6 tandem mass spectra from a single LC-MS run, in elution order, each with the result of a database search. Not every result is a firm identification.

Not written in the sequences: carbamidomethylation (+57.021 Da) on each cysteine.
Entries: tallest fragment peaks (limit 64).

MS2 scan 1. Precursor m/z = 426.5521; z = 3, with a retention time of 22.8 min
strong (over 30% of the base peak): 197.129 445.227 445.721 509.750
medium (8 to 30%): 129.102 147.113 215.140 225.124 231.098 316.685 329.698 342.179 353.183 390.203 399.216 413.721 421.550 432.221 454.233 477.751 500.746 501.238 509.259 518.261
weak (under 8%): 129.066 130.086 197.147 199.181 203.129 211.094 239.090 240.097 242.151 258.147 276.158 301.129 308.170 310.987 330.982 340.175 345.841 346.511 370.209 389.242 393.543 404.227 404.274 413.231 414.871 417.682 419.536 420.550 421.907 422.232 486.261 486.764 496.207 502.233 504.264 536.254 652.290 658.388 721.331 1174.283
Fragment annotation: y1 +K at 147.11 | y2 +E at 276.16 | y3 +I at 389.24 | y4 +D at 504.26 | y5(2+) +K at 316.69 | y6(2+) +M(+15.99) at 390.20 | y7(2+) +Q at 454.23 | y8(2+) +Q at 518.26 | y8(3+) at 345.84 | y1-18 at 129.10 | y1-17 at 130.09 | y2-18 at 258.15 | y4-18 at 486.26 | y5-17(2+) at 308.17 | y7-64(2+) at 422.23 | y7-18(2+) at 445.23 | y7-17(2+) at 445.72 | y8-18(2+) at 509.26 | y8-17(2+) at 509.75 | b2-18 at 225.12 | b3-18 at 353.18 | a2 at 215.14 | precursor-18(3+) at 420.55 | int. LQ at 242.15 | int. LQQ at 370.21
Ranking:
1. ELQQM(+15.99)KDIEK | near certain, 99%
Modifications: oxidation on M5 | Molecular formula: C53H92N14O20S | Error: +0.9 ppm | Bond coverage: 8 of 9 | Residues the ladder does not order: E1-L2

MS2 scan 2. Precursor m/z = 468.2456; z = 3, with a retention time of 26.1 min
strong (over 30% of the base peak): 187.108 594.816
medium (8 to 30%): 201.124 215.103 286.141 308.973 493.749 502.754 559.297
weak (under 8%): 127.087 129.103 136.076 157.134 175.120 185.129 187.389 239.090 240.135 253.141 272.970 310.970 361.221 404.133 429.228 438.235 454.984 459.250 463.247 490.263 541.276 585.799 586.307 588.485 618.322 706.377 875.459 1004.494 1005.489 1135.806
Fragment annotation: y1 +R at 175.12 | y3 +VS at 361.22 | y4 +E at 490.26 | y5 +Q at 618.32 | y7 +EK at 875.46 | y7(2+) at 438.24 | y8 +E at 1004.49 | y8(2+) at 502.75 | y9(2+) +I at 559.30 | y10(2+) +A at 594.82 | b2 +DV at 215.10 | b3 +A at 286.14 | y7-18(2+) at 429.23 | y8-18(2+) at 493.75 | y10-17(2+) at 586.31 | a2 at 187.11 | int. AI-28 at 157.13 | int. AI at 185.13 | y8 isotope at 1005.49
Ranking:
1. DVAIEEKQEVSR | near certain, 99%
Modifications: none | Molecular formula: C58H99N17O23 | Error: +3.6 ppm | Bond coverage: 8 of 11 | Residues the ladder does not order: D1-V2, E6-K7, V10-S11

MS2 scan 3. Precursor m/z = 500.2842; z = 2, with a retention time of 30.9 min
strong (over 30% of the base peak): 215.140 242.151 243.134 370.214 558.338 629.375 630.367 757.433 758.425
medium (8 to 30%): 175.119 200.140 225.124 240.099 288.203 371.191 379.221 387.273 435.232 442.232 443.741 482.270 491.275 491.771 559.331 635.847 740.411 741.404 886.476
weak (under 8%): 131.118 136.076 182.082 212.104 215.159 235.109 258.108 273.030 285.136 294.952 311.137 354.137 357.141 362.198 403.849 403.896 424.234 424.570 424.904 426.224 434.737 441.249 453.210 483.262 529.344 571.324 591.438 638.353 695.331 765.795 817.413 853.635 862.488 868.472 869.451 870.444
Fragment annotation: y1 +R at 175.12 | y2 +L at 288.20 | y3 +V at 387.27 | y5 +GN at 558.34 | y6 +A at 629.38 | y7 +Q at 757.43 | y7(2+) at 379.22 | y8 +Q(+0.98) at 886.48 | y8(2+) at 443.74 | b2 +LQ(+0.98) at 243.13 | b3 +Q at 371.19 | b4 +A at 442.23 | y7-17 at 740.41 | y8-17 at 869.45 | y8-17(2+) at 435.23 | b2-18 at 225.12 | b7-17 at 695.33 | a2 at 215.14 | precursor-18(2+) at 491.28 | precursor-17(2+) at 491.77 | int. Q(+0.98)Q at 258.11
Ranking:
1. LQ(+0.98)QAGNVLR | likely, 80%
2. LQQ(+0.98)AGNVLR | long shot, 15%
The doubt is over which residue is modified.

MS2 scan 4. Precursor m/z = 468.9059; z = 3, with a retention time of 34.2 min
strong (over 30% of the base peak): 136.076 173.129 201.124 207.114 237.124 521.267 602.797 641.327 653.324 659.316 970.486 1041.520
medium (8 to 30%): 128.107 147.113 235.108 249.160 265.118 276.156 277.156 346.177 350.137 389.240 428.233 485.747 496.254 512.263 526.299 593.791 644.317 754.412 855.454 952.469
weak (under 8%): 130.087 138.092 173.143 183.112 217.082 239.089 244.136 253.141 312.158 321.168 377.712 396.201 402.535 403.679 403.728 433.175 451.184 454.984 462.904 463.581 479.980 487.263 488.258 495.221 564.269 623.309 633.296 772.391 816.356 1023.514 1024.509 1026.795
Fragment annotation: y1 +K at 147.11 | y2 +E at 276.16 | y3 +L at 389.24 | y4 +H at 526.30 | y5 +N(+0.98) at 641.33 | y5(2+) at 321.17 | y6 +L at 754.41 | y6(2+) at 377.71 | y7 +T at 855.45 | y7(2+) at 428.23 | y8 +D at 970.49 | y8(2+) at 485.75 | y9 +A at 1041.52 | y9(2+) at 521.27 | y10(2+) +Y at 602.80 | y11(2+) +T at 653.32 | b2 +VT at 201.12 | y1-17 at 130.09 | y5-18(2+) at 312.16 | y8-18 at 952.47 | y9-18 at 1023.51 | y9-18(2+) at 512.26 | y10-18(2+) at 593.79 | y11-18(2+) at 644.32 | b2-18 at 183.11 | b3-18 at 346.18 | b6-18 at 633.30 | a2 at 173.13 | precursor-18(3+) at 462.90 | int. YA-28 at 207.11 | int. DT at 217.08 | int. YA at 235.11 | int. TY-28 at 237.12 | int. TY at 265.12 | int. YAD at 350.14 | int. TYAD at 451.18 | int. N(+0.98)HLE at 495.22 | Imm-Y at 136.08 | y9-18 isotope at 1024.51
Ranking:
1. VTYADTLN(+0.98)HLEK | near certain, 99%
Modifications: deamidation on N8 | Molecular formula: C62H97N15O22 | Error: +1.9 ppm | Bond coverage: 11 of 11 | Residues the ladder does not order: none

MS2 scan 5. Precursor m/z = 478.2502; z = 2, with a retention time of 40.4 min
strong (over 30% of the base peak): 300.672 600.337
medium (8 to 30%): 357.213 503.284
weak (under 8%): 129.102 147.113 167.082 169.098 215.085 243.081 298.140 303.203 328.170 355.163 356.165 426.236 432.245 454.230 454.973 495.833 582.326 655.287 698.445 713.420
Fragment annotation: y1 +K at 147.11 | y3 +GV at 303.20 | y4 +E at 432.25 | y5 +A at 503.28 | y6 +P at 600.34 | y6(2+) at 300.67 | y7 +L at 713.42 | y7(2+) at 357.21 | b2 +(-17.03)-QM at 243.08 | b3 +L at 356.17 | y1-18 at 129.10 | y6-18 at 582.33 | a2 at 215.09 | a3 at 328.17 | int. PA at 169.10 | int. PAE at 298.14 | int. PAEG at 355.16 | int. PAEGV at 454.23
Ranking:
1. (-17.03)-QMLPAEGVK | near certain, 99%
Modifications: cyclisation to pyroglutamate on the N-terminus | Molecular formula: C42H70N10O13S | Error: +1.5 ppm | Bond coverage: 6 of 8 | Residues the ladder does not order: Q1-M2, G7-V8

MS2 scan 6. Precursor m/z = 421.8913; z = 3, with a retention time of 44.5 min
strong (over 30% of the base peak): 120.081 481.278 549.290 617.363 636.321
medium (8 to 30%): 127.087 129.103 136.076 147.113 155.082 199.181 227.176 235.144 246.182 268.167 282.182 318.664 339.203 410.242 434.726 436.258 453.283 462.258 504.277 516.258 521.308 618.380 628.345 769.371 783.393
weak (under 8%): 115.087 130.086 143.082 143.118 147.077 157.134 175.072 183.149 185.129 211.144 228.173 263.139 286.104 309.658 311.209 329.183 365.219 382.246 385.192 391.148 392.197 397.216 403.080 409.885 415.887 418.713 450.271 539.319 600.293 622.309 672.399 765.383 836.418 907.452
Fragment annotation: y1 +K at 147.11 | y2 +V at 246.18 | y4 +SE at 462.26 | y5 +S at 549.29 | y6 +S at 636.32 | y6(2+) at 318.66 | y7 +F at 783.39 | y7(2+) at 392.20 | b2 +GP at 155.08 | b3 +L at 268.17 | b4 +A at 339.20 | b5 +A at 410.24 | b6 +A at 481.28 | b7 +F at 628.35 | y1-18 at 129.10 | y1-17 at 130.09 | y2-18 at 228.17 | y6-18(2+) at 309.66 | y7-18 at 765.38 | y8-18 at 836.42 | y8-18(2+) at 418.71 | y9-18 at 907.45 | a2 at 127.09 | a4 at 311.21 | a5 at 382.25 | a6 at 453.28 | precursor-18(3+) at 415.89 | int. AA-28 at 115.09 | int. AA at 143.08 | int. SS-28 at 147.08 | int. LA-28 at 157.13 | int. SS at 175.07 | int. PL-28 at 183.15 | int. LA at 185.13 | int. PL at 211.14 | int. PLA at 282.18 | int. SSSE at 391.15 | Imm-F at 120.08
Ranking:
1. GPLAAAFSSSEVK | near certain, 99%
Modifications: none | Molecular formula: C56H90N14O19 | Error: +1.1 ppm | Bond coverage: 10 of 12 | Residues the ladder does not order: G1-P2, S10-E11

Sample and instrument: The sample was prepared from Homo sapiens. Digestion was done with trypsin. Fragmentation by HCD.